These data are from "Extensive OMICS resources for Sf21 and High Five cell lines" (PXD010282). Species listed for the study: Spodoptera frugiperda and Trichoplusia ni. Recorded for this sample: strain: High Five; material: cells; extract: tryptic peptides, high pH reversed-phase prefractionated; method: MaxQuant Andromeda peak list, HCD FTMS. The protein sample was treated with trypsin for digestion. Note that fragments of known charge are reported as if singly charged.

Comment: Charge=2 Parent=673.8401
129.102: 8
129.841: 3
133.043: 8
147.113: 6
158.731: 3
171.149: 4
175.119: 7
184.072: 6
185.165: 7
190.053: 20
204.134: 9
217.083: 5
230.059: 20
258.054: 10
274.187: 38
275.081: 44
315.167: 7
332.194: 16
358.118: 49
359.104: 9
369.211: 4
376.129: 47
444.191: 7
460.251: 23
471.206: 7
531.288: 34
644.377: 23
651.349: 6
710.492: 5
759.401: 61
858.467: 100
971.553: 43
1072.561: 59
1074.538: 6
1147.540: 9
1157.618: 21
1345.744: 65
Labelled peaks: y(1) +K (147.113), y(2) +G (204.134), y(3) +Q (332.194), y(5) +GA (460.251), y(6) +A (531.288), y(7) +I (644.377), y(8) +D (759.401), y(9) +V (858.467), y(10) +I (971.553), b(2) +C[Carbamidomethyl]N (275.081), b(3) +T (376.129), y(1)-H2O (129.102), y(3)-NH3 (315.167), b(2)-NH3 (258.054), b(3)-H2O (358.118), b(3)-NH3 (359.104), b(4)-H2O (471.206), a(1) (133.043)
Possible peptides:
- C[Carbamidomethyl]NTIVDIAGAQGK, almost certain, 99%
Modifications: carbamidomethylation on C1
Calculated mass: 1345.6660 Da
Intensity explained: 63%
Bonds covered: 10 of 12
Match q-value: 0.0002
From protein: Leucine-rich PPR motif-containing protein, mitochondrial (LOC113497831, A0A7E5VYJ3)
Position in protein: 1166-1178
Protein's organism: Trichoplusia ni
Residues the ladder does not order: C1-N2, G9-A10